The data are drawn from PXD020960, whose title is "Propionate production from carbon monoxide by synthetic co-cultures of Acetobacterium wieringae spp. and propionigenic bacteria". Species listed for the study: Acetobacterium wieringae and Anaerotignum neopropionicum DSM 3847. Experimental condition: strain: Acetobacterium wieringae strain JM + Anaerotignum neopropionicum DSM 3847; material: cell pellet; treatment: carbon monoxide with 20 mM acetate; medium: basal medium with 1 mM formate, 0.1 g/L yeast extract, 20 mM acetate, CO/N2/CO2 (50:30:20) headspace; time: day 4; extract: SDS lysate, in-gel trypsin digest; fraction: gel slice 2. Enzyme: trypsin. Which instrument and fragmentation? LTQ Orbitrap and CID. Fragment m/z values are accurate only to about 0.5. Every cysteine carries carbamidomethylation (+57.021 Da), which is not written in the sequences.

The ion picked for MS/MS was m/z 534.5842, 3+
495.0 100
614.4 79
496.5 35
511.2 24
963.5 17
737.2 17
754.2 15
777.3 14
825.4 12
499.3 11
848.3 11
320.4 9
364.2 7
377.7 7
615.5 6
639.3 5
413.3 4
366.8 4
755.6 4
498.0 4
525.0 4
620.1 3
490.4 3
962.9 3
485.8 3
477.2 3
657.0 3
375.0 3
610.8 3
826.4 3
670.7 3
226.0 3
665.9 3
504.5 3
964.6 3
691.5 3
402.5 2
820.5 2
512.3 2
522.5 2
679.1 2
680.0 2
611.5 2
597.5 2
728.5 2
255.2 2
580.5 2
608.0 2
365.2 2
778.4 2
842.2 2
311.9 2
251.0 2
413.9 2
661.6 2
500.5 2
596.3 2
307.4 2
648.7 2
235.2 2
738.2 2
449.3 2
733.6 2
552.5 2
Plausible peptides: {"DRVQDYADKFGCK": 0.99}
Mods: only the fixed ones; Explained intensity: 81%; Bond coverage: 10 of 12; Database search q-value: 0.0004; Protein match: Glutamate dehydrogenase (gdh, A0A136WBS5); Residues: 291-303; Order not fixed by the main ion series: V3-Q4, G11-C12
Explained peaks:
364.2  y3 +GCK
511.2  y4 +F
639.3  y5 +K
320.4  y5++
754.2  y6 +D
377.7  y6++
825.4  y7 +A
413.3  y7++
495.0  y8++ +Y
665.9  y11++ +VQD
496.5  y12+++ +R
499.3  b4
614.4  b5 +D
777.3  b6 +Y
848.3  b7 +A
963.5  b8 +D
620.1  b10++ +KF
728.5  b12++ +GC
737.2  y6-NH3
365.2  y3 13C
512.3  y4 13C
615.5  b5 13C
738.2  y6-NH3 13C
778.4  b6 13C
826.4  y7 13C
964.6  b8 13C